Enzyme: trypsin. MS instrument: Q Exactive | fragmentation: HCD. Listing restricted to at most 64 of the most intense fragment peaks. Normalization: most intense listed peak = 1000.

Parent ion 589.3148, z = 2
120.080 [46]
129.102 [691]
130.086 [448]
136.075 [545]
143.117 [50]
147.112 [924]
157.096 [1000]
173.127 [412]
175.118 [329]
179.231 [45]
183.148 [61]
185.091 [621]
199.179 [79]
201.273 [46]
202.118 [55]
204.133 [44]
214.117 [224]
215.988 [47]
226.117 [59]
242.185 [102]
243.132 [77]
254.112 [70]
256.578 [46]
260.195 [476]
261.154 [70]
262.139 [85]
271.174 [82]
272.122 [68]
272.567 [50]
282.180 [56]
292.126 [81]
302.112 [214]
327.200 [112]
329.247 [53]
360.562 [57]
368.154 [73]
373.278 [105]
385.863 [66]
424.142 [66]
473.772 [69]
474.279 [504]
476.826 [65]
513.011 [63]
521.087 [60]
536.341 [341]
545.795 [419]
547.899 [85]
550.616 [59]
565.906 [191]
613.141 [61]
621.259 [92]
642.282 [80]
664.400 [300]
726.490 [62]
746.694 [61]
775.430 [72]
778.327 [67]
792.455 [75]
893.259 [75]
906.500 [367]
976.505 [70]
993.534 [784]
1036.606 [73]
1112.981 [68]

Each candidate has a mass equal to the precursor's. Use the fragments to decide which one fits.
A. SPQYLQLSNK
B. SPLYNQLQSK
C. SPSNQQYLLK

Answer C: SPSNQQYLLK. Matched b and y ions by option: 5 for A, 4 for B and 12 for C.

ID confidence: high
Fragment assignments:
129.102  y1-H2O
130.086  y1-NH3
136.075  imm(Y)
147.112  y1
157.096  a2
185.091  b2
242.185  y2-H2O
254.112  b3-H2O
260.195  y2
272.122  b3
292.126  int. QY
368.154  b4-H2O
373.278  y3
536.341  y4
545.795  y9++
642.282  b6
664.400  y5
775.430  y6-NH3
792.455  y6
906.500  y7
976.505  y8-NH3
993.534  y8